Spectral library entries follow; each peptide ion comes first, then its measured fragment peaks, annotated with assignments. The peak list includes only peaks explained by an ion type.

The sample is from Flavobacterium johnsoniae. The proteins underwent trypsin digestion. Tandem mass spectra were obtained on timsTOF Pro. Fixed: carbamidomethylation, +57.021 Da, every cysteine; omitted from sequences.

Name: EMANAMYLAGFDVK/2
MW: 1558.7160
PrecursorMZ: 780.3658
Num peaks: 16
246.180 135 y2
429.143 128 b4-NH3
446.170 144 b4
500.176 206 b5-NH3
508.278 131 y4
565.308 85 y5
619.317 117 y6-NH3
631.216 165 b6-NH3
636.332 456 y6
749.427 172 y7
771.857 105 parent-NH3++
907.364 101 b8-NH3
912.481 999 y8
1043.527 312 y9
1114.573 225 y10
1282.631 94 y12-NH3
How sure: 99%